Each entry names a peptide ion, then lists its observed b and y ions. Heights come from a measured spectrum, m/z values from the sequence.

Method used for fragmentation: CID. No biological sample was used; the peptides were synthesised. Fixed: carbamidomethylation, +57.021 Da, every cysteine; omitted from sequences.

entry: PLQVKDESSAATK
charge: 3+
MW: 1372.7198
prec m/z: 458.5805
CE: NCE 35
mass	int	assignment
147.113	71	y1+
195.621	14	y4++
211.144	114	b2+
239.137	14	y5++
248.160	29	y2+
282.653	29	y6++
283.687	43	b5++
319.198	43	y3+
339.203	128	b3+
341.200	100	b6++
347.174	86	y7++
390.235	228	y4+
404.688	43	y8++
405.721	114	b7++
438.271	185	b4+
449.237	999	b8++
468.735	57	y9++
477.267	86	y5+
492.753	43	b9++
518.269	157	y10++
528.272	143	b10++
563.791	43	b11++
564.299	243	y6+
566.366	114	b5+
582.299	500	y11++
614.314	100	b12++
638.841	657	y12++
681.393	29	b6+
693.341	71	y7+
808.368	86	y8+
936.463	14	y9+
//

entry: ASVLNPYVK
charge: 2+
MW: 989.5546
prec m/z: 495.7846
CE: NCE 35
mass	int	assignment
147.113	60	y1+
159.076	70	b2+
246.181	40	y2+
258.145	220	b3+
371.229	330	b4+
416.750	819	y7++
460.266	140	y8++
485.272	180	b5+
506.297	430	y4+
620.340	999	y5+
733.424	979	y6+
745.388	40	b7+
832.493	360	y7+
844.456	190	b8+
919.525	20	y8+
//

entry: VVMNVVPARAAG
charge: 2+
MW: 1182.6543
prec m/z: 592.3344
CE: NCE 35
mass	int	assignment
199.144	30	b2+
330.185	20	b3+
370.724	10	y8++
374.215	40	y4+
427.746	10	y9++
444.228	120	b4+
445.252	40	y5+
483.781	40	b9++
493.266	170	y10++
519.300	450	b10++
542.305	999	y6+
543.296	689	b5+
554.818	450	b11++
641.373	689	y7+
642.364	549	b6+
739.417	20	b7+
740.441	110	y8+
810.454	20	b8+
854.484	120	y9+
966.555	20	b9+
985.525	110	y10+
1037.592	20	b10+
//

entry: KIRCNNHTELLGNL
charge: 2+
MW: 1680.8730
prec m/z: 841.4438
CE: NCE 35
mass	int	assignment
242.186	11	b2+
398.287	43	b3+
416.250	33	y4+
448.745	11	y8++
462.235	11	b7++
512.759	22	b8++
529.334	43	y5+
558.318	54	b4+
577.280	54	b9++
633.822	423	b10++
642.804	33	y11++
658.377	43	y6+
672.361	109	b5+
690.364	836	b11++
718.875	271	b12++
720.854	195	y12++
759.425	141	y7+
775.896	999	b13++
777.396	836	y13++
786.404	206	b6+
896.484	54	y8+
923.463	195	b7+
1010.527	33	y9+
1024.510	65	b8+
1124.569	33	y10+
1153.553	206	b9+
1266.637	109	b10+
1284.600	22	y11+
1379.721	22	b11+
1440.701	43	y12+
1553.785	65	y13+
//

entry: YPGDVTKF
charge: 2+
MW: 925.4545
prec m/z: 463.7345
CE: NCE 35
mass	int	assignment
166.086	110	y1+
261.123	100	b2+
294.181	50	y2+
318.145	20	b3+
381.195	40	b7++
382.203	999	y7++
395.229	70	y3+
433.172	80	b4+
494.297	80	y4+
532.240	40	b5+
609.324	40	y5+
633.288	70	b6+
666.346	400	y6+
761.383	180	b7+
763.398	250	y7+
//

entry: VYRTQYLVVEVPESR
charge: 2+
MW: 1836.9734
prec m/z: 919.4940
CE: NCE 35
mass	int	assignment
262.151	140	y2+
263.139	20	b2+
391.194	30	y3+
419.240	80	b3+
488.246	270	y4+
512.285	20	b8++
520.288	30	b4+
587.315	879	y5+
648.346	30	b5+
716.357	150	y6+
788.428	70	y13++
811.410	60	b6+
815.426	230	y7+
869.960	20	y14++
914.494	40	y8+
924.494	40	b7+
1023.562	140	b8+
1027.578	170	y9+
1122.631	110	b9+
1190.642	160	y10+
1251.673	999	b10+
1318.700	70	y11+
1350.742	360	b11+
1419.748	210	y12+
1576.837	490	b13+
1663.869	60	b14+
//

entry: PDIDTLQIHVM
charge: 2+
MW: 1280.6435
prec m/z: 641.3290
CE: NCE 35
mass	int	assignment
213.087	350	b2+
249.127	60	y2+
326.171	150	b3+
386.186	300	y3+
441.198	500	b4+
478.747	40	y8++
499.270	280	y4+
517.269	689	b9++
535.289	999	y9++
542.246	130	b5+
566.803	829	b10++
592.803	30	y10++
627.328	430	y5+
655.330	110	b6+
740.412	300	y6+
783.388	240	b7+
841.460	430	y7+
896.472	310	b8+
956.487	480	y8+
1033.531	180	b9+
1069.571	350	y9+
1132.600	10	b10+
1184.598	110	y10+
//